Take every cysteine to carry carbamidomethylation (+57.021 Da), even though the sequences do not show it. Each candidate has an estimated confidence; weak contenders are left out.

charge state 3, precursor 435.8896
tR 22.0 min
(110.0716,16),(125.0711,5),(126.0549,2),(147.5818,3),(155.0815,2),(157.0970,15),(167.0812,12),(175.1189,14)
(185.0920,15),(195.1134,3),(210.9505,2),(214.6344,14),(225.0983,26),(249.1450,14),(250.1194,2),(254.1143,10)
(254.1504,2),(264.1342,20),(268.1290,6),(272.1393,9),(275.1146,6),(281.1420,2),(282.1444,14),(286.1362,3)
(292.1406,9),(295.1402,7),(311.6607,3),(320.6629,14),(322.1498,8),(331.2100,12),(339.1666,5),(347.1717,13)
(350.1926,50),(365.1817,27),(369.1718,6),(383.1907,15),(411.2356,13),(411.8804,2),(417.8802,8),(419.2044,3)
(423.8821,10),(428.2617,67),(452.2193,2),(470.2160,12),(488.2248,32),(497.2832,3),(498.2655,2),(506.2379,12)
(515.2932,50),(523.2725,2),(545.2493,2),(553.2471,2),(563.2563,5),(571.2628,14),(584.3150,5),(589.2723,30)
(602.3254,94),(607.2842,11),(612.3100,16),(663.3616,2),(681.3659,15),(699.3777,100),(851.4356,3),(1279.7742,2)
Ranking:
#1 HSPPSTPSSPGVR: 0.99
Mods: none | Molecular formula: C55H88N18O19 | Calculated monoisotopic mass: 1304.6473 Da | Backbone bonds with an ion: 10 of 12 | Species: Homo sapiens
Assigned peaks: y1 (175.1189) | y3 (331.2100) | y4 (428.2617) | y4^2 (214.6344) | y5 (515.2932) | y6 (602.3254) | y7 (699.3777) | y7^2 (350.1926) | b2 (225.0983) | b3 (322.1498) | b4 (419.2044) | b5 (506.2379) | b6 (607.2842) | b10^2 (488.2248) | y4-NH3 (411.2356) | y5-H2O (497.2832) | y5-NH3 (498.2655) | y5-H2O^2 (249.1450) | y6-H2O (584.3150) | y7-H2O (681.3659) | b6-H2O (589.2723) | b6-H2O^2 (295.1402) | int(PG) (155.0815) | int(GV) (157.0970) | int(SP-H2O) (167.0812) | int(SP) (185.0920) | int(PP) (195.1134) | int(PGV) (254.1504) | int(SPP-H2O) (264.1342) | int(SPP) (282.1444) | int(PPST) (383.1907) | Imm-H (110.0716)

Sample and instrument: The sample derives from Homo sapiens. The peptide ions were fragmented by HCD.